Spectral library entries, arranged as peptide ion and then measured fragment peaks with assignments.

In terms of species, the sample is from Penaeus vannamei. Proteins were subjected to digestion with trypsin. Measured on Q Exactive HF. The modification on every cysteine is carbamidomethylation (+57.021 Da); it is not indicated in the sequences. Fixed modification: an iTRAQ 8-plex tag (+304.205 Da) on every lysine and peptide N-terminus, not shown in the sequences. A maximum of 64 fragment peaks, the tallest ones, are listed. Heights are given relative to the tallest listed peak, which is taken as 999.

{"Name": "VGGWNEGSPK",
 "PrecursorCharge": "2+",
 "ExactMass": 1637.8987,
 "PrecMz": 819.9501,
 "mass": [110.072,139.086,141.093,143.101,145.099,147.110,149.117,157.097,159.104,163.111,175.119,186.104,201.182,203.102,203.183,205.190,219.192,219.288,221.194,223.200,244.166,304.224,305.207,313.121,322.233,323.217,344.181,346.188,376.283,400.154,404.275,418.294,451.313,461.296,503.344,508.332,518.317,547.361,548.364,635.388,676.404,692.421,704.399,777.508,802.482,803.487,810.946,811.441,846.475,847.464,917.502,931.431,935.496,947.485,1004.519,1063.538,1073.526,1091.537,1235.628,1316.666,1334.695,1418.708,1475.771,1492.790],
 "i": [77,225,627,107,185,631,228,94,204,99,139,63,299,59,876,324,276,61,686,274,78,107,441,61,407,80,90,240,168,64,999,103,346,230,65,113,175,57,693,74,119,171,123,349,117,155,67,139,110,58,65,82,79,160,145,82,169,178,253,208,475,107,59,110],
 "annotation": ["","","","","","","","","","","","","","","","","","","","","","","","","","","","","a(1)+","","b(1)+","","y(1)+","b(2)+","","","b(3)+","","y(2)+","y(3)+","a(4)+","y(4)+","b(4)+","","","","precursor-H2O++","precursor-NH3++","","","y(6)-H2O+","","y(6)+","b(6)+","b(7)+","a(8)+","b(8)-H2O+","b(8)+","y(9)+","","","","",""]}
Probability correct: 0.99

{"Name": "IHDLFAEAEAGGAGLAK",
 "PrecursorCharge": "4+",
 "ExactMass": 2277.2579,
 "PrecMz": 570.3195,
 "mass": [102.055,110.071,129.065,130.049,130.064,136.076,143.099,143.119,145.099,147.076,159.091,160.087,166.086,171.112,186.087,191.081,201.087,201.182,219.192,221.193,253.078,271.127,277.117,290.149,304.166,305.210,310.138,324.155,335.693,342.165,392.235,404.276,418.293,450.312,451.315,451.771,465.769,501.287,522.352,550.383,551.809,564.401,565.809,580.343,601.329,618.371,635.432,651.398,651.850,656.844,665.849,670.374,692.464,701.361,717.438,729.880,750.472,758.389,783.461,830.529,849.535,930.538,1001.567,1130.609],
 "i": [91,108,63,75,90,250,117,81,157,151,99,76,62,58,86,213,83,313,374,67,128,67,81,242,54,160,70,156,124,191,150,86,171,82,999,65,180,227,949,58,68,110,418,54,419,73,69,127,54,94,447,75,160,151,86,134,155,147,92,95,78,100,70,66],
 "annotation": ["Imm-E","Imm-H","int(AG)","","","","","","","","","","","int(GL)","int(AGG)","","int(AE)","","","","","","","","","cleaved tag","","","b(3)++","","b(4)++","","b(1)+","","y(1)+","","b(5)++","b(6)++","y(2)+","","","","b(7)++","","b(8)++","","y(3)+","","","b(9)-H2O++","b(9)++","b(3)+","y(4)+","b(10)++","","b(11)++","","b(12)++","b(4)+","","","b(5)+","b(6)+","b(7)+"]}
Probability correct: 0.99

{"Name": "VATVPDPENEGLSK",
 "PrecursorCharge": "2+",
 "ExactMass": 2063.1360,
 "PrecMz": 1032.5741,
 "mass": [110.071,139.086,141.092,147.110,149.116,156.076,159.103,169.096,175.119,186.123,201.122,203.183,205.190,210.024,213.098,219.148,219.174,221.195,223.200,229.119,253.078,296.160,297.155,305.206,313.139,323.144,323.217,324.127,341.156,354.177,376.280,383.191,384.175,387.270,404.274,411.187,451.312,463.237,470.117,475.310,487.144,491.235,492.224,496.276,509.245,524.271,532.333,538.343,558.344,576.358,616.188,622.334,657.415,675.427,731.215,789.336,887.506,1014.318,1014.520,1015.319,1015.516,1034.323,1177.630,1389.694],
 "i": [43,70,88,91,33,172,32,37,112,54,38,107,36,64,170,35,34,61,35,53,52,50,240,90,34,47,27,100,128,173,27,29,41,33,184,339,124,30,30,92,97,63,89,88,999,95,28,42,103,99,140,124,56,88,99,39,68,32,32,42,38,71,86,42],
 "annotation": ["","","","","","","","","","","","","","","","","","","","","","","","cleaved tag","","","","","","","a(1)+","","","","b(1)+","","y(1)+","","","b(2)+","","","","","","","","y(2)+","b(3)-H2O+","b(3)+","","","b(4)-H2O+","b(4)+","","","b(6)+","","","","","","y(8)+","y(10)+"]}
Probability correct: 0.99

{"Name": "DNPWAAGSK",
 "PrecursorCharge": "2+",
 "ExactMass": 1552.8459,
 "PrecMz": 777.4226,
 "mass": [139.086,141.093,143.101,143.110,145.100,145.110,147.110,149.116,159.104,161.110,163.111,201.182,203.183,205.190,219.192,221.194,223.201,305.208,322.235,358.175,376.246,419.239,420.235,451.314,455.269,459.222,506.283,517.250,533.276,534.278,552.364,595.367,601.360,605.329,618.368,619.369,629.353,640.340,646.360,647.364,666.403,673.338,682.385,691.347,715.428,737.435,744.417,769.433,769.934,812.479,888.447,891.522,908.531,909.531,959.480,1004.529,1020.570,1022.630,1136.658,1249.639,1251.687,1337.704,1395.775,1413.789],
 "i": [51,181,209,103,258,107,204,60,72,48,134,724,372,89,542,256,65,222,94,65,231,113,776,375,101,67,111,99,123,912,140,67,48,134,59,474,59,68,120,882,71,52,48,195,65,51,116,70,81,199,65,46,116,999,50,46,66,54,76,98,273,72,51,74],
 "annotation": ["","","","","","","","","","","","","","","","","","cleaved tag","","","","","b(1)+","y(1)+","","","a(2)+","b(2)-NH3+","","b(2)+","","y(3)+","","","","","","","","","y(4)+","","","","","y(5)+","","","","","b(5)+","","","","b(6)+","","y(7)+","","","","","","",""]}
Probability correct: 0.99

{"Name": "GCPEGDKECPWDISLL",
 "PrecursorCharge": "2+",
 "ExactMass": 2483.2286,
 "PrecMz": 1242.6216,
 "mass": [110.072,133.043,136.076,138.055,139.086,141.093,143.099,143.110,145.100,145.110,147.076,147.110,159.091,161.110,163.111,173.128,175.120,201.124,201.182,203.183,204.086,205.190,219.192,221.194,253.079,256.144,260.160,305.209,362.231,399.166,418.292,431.253,451.315,494.268,512.250,522.263,543.314,559.195,577.322,599.284,605.392,690.412,741.390,748.357,807.394,821.392,822.407,843.468,920.407,948.962,952.503,962.955,1011.466,1019.979,1020.472,1077.011,1111.529,1120.536,1177.565,1263.575,1423.594,1481.743,1735.747,2181.013],
 "i": [130,59,112,66,67,135,246,76,307,118,79,120,79,76,127,72,66,86,780,176,65,77,610,141,135,81,84,189,376,450,59,223,117,320,88,598,99,116,75,59,110,60,86,209,98,241,74,59,415,148,81,119,58,90,999,168,194,216,87,65,66,68,95,75],
 "annotation": ["","Imm-C(cam)","","","","","","","","","","","Imm-W","","","","","","","","","","","","","","","cleaved tag","b(1)+","int(PWD)","","","","a(2)+","int(PWDI)","b(2)+","","int(CPWD)","","int(PWDIS)","","","","b(4)+","","b(9)++","","y(7)+","b(6)+","","","b(11)++","b(12)-H2O++","","b(12)++","b(13)++","b(14)-H2O++","b(14)++","","","","b(8)+","",""]}
Probability correct: 0.99